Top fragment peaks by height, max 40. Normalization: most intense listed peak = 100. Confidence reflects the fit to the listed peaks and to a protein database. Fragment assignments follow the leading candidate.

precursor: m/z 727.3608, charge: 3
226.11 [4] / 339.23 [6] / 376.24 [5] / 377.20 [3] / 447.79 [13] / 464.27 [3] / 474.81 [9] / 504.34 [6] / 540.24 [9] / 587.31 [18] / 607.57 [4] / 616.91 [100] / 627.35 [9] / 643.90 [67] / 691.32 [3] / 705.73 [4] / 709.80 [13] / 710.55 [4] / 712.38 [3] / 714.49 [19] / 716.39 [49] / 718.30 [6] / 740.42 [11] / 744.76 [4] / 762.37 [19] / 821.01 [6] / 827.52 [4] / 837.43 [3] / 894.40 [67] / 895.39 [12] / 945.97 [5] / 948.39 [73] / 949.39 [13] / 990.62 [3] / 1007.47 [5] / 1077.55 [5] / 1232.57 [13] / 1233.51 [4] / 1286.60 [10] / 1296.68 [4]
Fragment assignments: [(540.24, "y4"), (894.40, "y8"), (447.79, "y8++"), (1007.47, "y9 +L"), (504.34, "y9++"), (1232.57, "y11 +PQ"), (616.91, "y11++"), (709.80, "y12++ +W"), (691.32, "b5"), (762.37, "b6 +A"), (948.39, "b7 +W"), (474.81, "b7++"), (587.31, "b9++ +PQ"), (1286.60, "b10 +L"), (643.90, "b10++"), (821.01, "b14++"), (895.39, "y8 iso1"), (949.39, "b7 iso1"), (1233.51, "y11 iso1")]
Potential peptides:
  [TMT6plex]-STSEGAWPQLPSGLSM[Oxidation]MR (confidence 45%)
  [TMT6plex]-STSEGAWPQLPSGLSMM[Oxidation]R (confidence 45%)
These differ only in where the modification sits.
Source protein: Gasdermin-D (GSDMD, P57764) | Taxon: Homo sapiens | Measured neutral mass: 2179.061 Da

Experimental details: The material is from Homo sapiens. The sample: run type: fraction series; strain: Jurkat; material: cells; health: T-cell acute lymphoblastic leukemia cell line; time: 4 hours; tmt channels: vehicle (DMSO) x3, ALV1 1 µM, ALV2 1 µM; fraction: 4. The digest was prepared with trypsin. The instrument in this experiment was Orbitrap Fusion Lumos; ions were fragmented by CID. MS2 resolution: low (0.5 m/z tolerance).